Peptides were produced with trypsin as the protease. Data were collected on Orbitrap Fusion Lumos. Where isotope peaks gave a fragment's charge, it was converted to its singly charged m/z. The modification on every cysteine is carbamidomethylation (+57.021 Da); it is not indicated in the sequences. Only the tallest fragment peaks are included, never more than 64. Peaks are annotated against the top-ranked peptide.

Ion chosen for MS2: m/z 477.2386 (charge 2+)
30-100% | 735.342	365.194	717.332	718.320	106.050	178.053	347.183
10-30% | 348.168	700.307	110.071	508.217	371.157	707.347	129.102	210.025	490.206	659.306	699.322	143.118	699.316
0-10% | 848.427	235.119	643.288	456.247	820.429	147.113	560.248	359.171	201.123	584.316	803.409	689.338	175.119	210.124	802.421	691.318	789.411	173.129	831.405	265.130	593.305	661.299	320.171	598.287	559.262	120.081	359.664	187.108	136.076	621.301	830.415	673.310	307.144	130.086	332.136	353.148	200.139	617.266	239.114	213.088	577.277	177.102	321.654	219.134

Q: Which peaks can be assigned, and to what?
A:
  106.050 y1 +S
  219.134 y2 +I
  365.194 b3 +QVH
  577.277 b5 +PD
  735.342 b7 +TG
  848.427 b8 +I
  201.123 y2-H2O
  210.124 b2-H2O
  347.183 b3-H2O
  348.168 b3-NH3
  559.262 b5-H2O
  560.248 b5-NH3
  661.299 b6-NH3
  717.332 b7-H2O
  718.320 b7-NH3
  359.171 b7-H2O²⁺
  359.664 b7-NH3²⁺
  830.415 b8-H2O
  831.405 b8-NH3
  200.139 a2
  707.347 a7
  820.429 a8
  213.088 internal-PD
  235.119 internal-HP
  371.157 internal-PDTG
  110.071 immonium H

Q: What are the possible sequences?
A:
1. QVHPDTGIS, probability 98%

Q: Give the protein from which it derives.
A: H2B.U histone 2 (H2bu2, Q9D2U9), residues 48 to 56; number of other genes with the same peptide: 15.

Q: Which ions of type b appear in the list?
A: b3, b5, b7 and b8.